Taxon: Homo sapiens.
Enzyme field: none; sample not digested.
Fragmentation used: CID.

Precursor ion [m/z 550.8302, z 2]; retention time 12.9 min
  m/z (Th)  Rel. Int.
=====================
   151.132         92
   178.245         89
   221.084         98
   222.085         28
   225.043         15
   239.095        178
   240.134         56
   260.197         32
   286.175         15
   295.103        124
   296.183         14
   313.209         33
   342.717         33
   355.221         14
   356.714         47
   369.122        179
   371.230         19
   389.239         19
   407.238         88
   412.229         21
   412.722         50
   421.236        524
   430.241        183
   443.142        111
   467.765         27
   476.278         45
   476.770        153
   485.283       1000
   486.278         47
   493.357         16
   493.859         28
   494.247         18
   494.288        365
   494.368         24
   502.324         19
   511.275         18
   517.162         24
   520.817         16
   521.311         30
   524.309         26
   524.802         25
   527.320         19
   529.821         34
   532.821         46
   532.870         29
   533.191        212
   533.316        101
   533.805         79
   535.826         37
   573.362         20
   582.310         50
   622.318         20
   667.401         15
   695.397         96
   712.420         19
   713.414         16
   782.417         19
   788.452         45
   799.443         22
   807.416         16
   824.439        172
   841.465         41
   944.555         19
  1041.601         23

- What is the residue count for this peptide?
  Peptide length = 9 residues.

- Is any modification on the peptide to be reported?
  No, nothing to report.

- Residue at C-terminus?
  Leucine or isoleucine, written L/I.

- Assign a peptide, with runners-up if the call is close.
  RRSQALEKL (very strong)

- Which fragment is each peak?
  y2 +KL 260.20 | y3 +E 389.24 | y4 +L 502.32 | y5 +A 573.36 | y7 +SQ 788.45 | y8 +R 944.56 | b2 +RR 313.21 | b6 712.42 | b6(2+) 356.71 | b7 +E 841.47 | b7(2+) 421.24 | b8(2+) +K 485.28 | y3-H2O 371.23 | b2-NH3 296.18 | b4-NH3 511.28 | b5-NH3 582.31 | b6-NH3 695.40 | b7-NH3 824.44 | b7-H2O(2+) 412.23 | b7-NH3(2+) 412.72 | b8-H2O(2+) 476.28 | b8-NH3(2+) 476.77

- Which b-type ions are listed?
  b2, b6, b7 and b8.

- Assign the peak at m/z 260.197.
  The peak at m/z 260.197 comes from y2, that is, the last 2 residues (KL), charge 1+.

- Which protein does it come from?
  Protein unc-45 homolog A (UNC45A, Q9H3U1), residues 97 to 105.

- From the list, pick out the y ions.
  y2, y3, y4, y5, y7 and y8.